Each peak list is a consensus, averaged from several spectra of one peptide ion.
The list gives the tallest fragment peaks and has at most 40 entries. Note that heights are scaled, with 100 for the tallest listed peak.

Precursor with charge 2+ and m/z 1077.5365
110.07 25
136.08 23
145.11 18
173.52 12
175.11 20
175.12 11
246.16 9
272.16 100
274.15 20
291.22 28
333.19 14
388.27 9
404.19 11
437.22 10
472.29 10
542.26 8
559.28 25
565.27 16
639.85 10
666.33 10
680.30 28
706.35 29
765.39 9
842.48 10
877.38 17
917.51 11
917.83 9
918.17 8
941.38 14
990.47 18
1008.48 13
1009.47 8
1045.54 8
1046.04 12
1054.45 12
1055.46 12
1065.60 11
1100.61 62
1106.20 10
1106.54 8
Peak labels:
* 136.08 = imm Y
* 145.11 = whole tag
* 175.12 = y1
* 246.16 = a1
* 274.15 = b1
* 333.19 = y3
* 437.22 = b2
* 542.26 = y5-NH3
* 559.28 = y5
* 565.27 = b3
* 680.30 = b4
* 706.35 = y6
* 877.38 = b6-CH4SO
* 941.38 = b6
* 990.47 = b7-CH4SO
* 1045.54 = prec-CH4SO++
* 1046.04 = prec-CH4SO++ iso1
* 1054.45 = b7
* 1055.46 = b7 iso1
* 1100.61 = y10
Proposed peptides:
1. (+144.10)-EYQDM(+15.99)NIPLAIFPEGTR (prob. 99%)
PTMs: an iTRAQ 4-plex tag on the N-terminus and oxidation on M5
Cleavages seen: 10 of 16
Residues whose order the peaks leave open: M5-N6, P8-I11, P13-E14, G15-T16

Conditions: Derived from Plasmodium falciparum. The method of fragmentation was HCD.